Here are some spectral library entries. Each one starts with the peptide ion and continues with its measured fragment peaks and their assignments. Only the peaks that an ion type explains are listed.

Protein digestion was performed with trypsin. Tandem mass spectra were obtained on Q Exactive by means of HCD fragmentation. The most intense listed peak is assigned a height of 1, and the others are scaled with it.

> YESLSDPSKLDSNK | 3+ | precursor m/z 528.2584
129.102, 0.33 = y1-18
130.086, 0.06 = y1-17
136.076, 1.00 = imm(Y)
147.113, 0.12 = y1
173.128, 0.35 = internal SL-28
185.092, 0.03 = internal PS
201.123, 0.16 = internal SL
261.154, 0.03 = y2
265.118, 0.39 = a2
293.113, 0.12 = b2
313.188, 0.06 = internal PSK
348.188, 0.07 = y3
444.743, 0.23 = y8^2
463.217, 0.04 = y4
502.256, 0.04 = y9^2
541.295, 0.04 = internal PSKLD
545.772, 0.06 = y10^2
576.302, 0.06 = y5
602.311, 0.05 = y11^2
645.833, 0.15 = y12^2
701.357, 0.03 = y13-18^2
774.401, 0.03 = y7-17
791.420, 0.06 = y7
870.464, 0.03 = y8-18
871.455, 0.03 = y8-17
888.476, 0.20 = y8
1090.527, 0.08 = y10
P(correct): 99%

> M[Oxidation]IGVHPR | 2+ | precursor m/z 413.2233
110.072, 0.71 = imm(H)
112.087, 0.10 = imm(R-17)
158.093, 0.09 = y1-17
175.119, 0.44 = y1
197.128, 0.29 = b2-64
233.131, 0.55 = a2
261.125, 0.14 = b2
272.172, 0.27 = y2
409.229, 0.24 = y3
508.294, 0.13 = y4
565.322, 1.00 = y5
678.404, 0.09 = y6
P(correct): 99%

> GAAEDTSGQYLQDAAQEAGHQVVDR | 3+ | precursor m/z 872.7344
129.066, 0.70 = b2
136.076, 0.89 = imm(Y)
175.119, 0.77 = y1
200.104, 1.00 = b3
273.121, 0.30 = y2-17
290.146, 0.36 = y2
316.114, 0.51 = internal AED
329.145, 0.41 = b4
389.212, 0.36 = y3
488.283, 0.41 = y4
545.224, 0.33 = b6
616.341, 0.42 = y5
753.386, 0.31 = y6
762.361, 0.33 = y14^2
810.407, 0.86 = y7
818.892, 0.43 = y15^2
881.449, 0.79 = y8
900.433, 0.75 = y16^2
992.982, 0.73 = y18^2
993.466, 0.46 = y9-17
1010.490, 0.95 = y9
1036.485, 0.72 = y19^2
1138.551, 0.75 = y10
1209.601, 0.59 = y11
1395.649, 0.47 = y13
1523.693, 0.42 = y14
P(correct): 99%

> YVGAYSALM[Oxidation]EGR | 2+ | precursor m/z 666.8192
136.076, 1.00 = imm(Y)
175.118, 0.11 = y1
232.141, 0.07 = y2
235.144, 0.67 = a2
263.138, 0.22 = b2
292.131, 0.07 = internal GAY
320.161, 0.21 = b3
628.342, 0.08 = y6-64
692.330, 0.10 = y6
779.371, 0.14 = y7
807.394, 0.07 = b8-18
878.431, 0.21 = y8-64
942.432, 0.13 = y8
1006.494, 0.40 = y10-64
1070.490, 0.32 = y10
P(correct): 99%

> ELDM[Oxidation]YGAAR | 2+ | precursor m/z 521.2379
136.076, 0.45 = imm(Y)
175.119, 0.51 = y1
215.139, 0.73 = a2
225.123, 0.24 = b2-18
246.155, 0.14 = y2
317.193, 0.22 = y3
340.150, 0.36 = b3-18
374.214, 1.00 = y4
487.185, 0.20 = b4-18
537.278, 0.96 = y5
620.313, 0.23 = y6-64
684.312, 0.22 = y6
735.343, 0.57 = y7-64
799.336, 0.26 = y7
P(correct): 99%

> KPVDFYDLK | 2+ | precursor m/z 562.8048
120.081, 0.33 = imm(F)
129.102, 1.00 = y1-18
130.086, 0.33 = y1-17
136.076, 0.24 = imm(Y)
147.113, 0.61 = y1
242.186, 0.12 = y2-18
260.197, 0.67 = y2
307.212, 0.11 = b3-18
312.156, 0.18 = internal PVD
426.167, 0.08 = internal DFY
538.281, 0.12 = y4
685.358, 0.13 = y5
737.310, 0.23 = internal PVDFYD
800.379, 0.20 = y6
848.387, 0.12 = b7-17
865.410, 0.30 = b7
899.451, 0.13 = y7
996.506, 0.45 = y8
P(correct): 99%